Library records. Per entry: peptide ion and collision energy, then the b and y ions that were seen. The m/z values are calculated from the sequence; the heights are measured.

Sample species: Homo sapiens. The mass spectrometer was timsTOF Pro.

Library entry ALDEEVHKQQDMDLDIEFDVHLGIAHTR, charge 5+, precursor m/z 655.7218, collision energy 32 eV
413.226: 648 "y3"
429.198: 505 "b4"
452.759: 731 "y8++"
484.263: 928 "y4"
502.293: 339 "y9++"
597.347: 660 "y5"
633.341: 600 "y11++"
647.307: 291 "b11++"
654.368: 553 "y6"
657.309: 500 "b6"
697.862: 690 "y12++"
767.452: 434 "y7"
770.341: 999 "b13++"
794.368: 613 "b7"
811.918: 547 "y14++"
826.883: 642 "b14++"
868.460: 595 "y15++"
884.396: 369 "b15++"
904.511: 357 "y8"
1003.580: 606 "y9"
1118.607: 369 "y10"
1339.624: 119 "b23++"

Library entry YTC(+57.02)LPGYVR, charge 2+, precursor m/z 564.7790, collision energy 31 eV
265.118: 487 "b2"
425.149: 235 "b3"
494.272: 263 "y4"
538.233: 274 "b4"
591.325: 999 "y5"
692.307: 25 "b6"
704.409: 106 "y6"
864.440: 445 "y7"
965.487: 131 "y8"

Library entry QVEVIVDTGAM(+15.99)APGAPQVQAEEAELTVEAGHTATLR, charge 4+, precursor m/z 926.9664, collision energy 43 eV
378.212: 999 "y7++"
456.245: 684 "b4"
460.288: 637 "y4"
561.336: 510 "y5"
569.329: 503 "b5"
668.398: 583 "b6"
698.394: 644 "y6"
699.373: 791 "y13++"
755.416: 490 "y7"
783.425: 342 "b7"
826.453: 409 "y8"
863.934: 449 "y16++"
884.472: 329 "b8"
899.453: 731 "y17++"
955.496: 838 "y9"
1012.531: 577 "b10"
1013.016: 590 "y19++"
1054.564: 684 "y10"
1125.572: 496 "y21++"
1155.612: 684 "y11"
1161.090: 751 "y22++"
1189.601: 60 "y23++"
1230.604: 74 "b12"
1238.127: 892 "y24++"

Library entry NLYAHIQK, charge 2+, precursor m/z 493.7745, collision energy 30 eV
388.255: 581 "y3"
391.198: 449 "b3"
525.314: 627 "y4"
596.352: 666 "y5"
759.415: 999 "y6"
872.499: 364 "y7"

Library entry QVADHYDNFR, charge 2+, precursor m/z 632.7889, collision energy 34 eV
551.257: 999 "y4"
714.321: 654 "y5"
851.379: 654 "y6"
966.406: 136 "y7"
1037.443: 358 "y8"

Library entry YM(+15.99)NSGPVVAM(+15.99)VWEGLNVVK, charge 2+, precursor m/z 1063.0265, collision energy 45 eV
569.202: 999 "b5"
629.398: 500 "y6"
765.324: 147 "b7"
864.392: 881 "b8"
1181.533: 455 "b11"
1261.661: 683 "y11"

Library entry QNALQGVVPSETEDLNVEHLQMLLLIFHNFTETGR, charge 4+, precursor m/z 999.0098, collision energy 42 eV
314.146: 799 "b3"
333.188: 893 "y3"
427.230: 999 "b4"
462.231: 653 "y4"
555.289: 866 "b5"
711.378: 906 "b7"
810.447: 593 "b8"
824.390: 586 "y7"
961.449: 360 "y8"
967.022: 639 "y16++"
1035.551: 546 "y17++"
1334.685: 60 "y11"
1691.894: 353 "y14"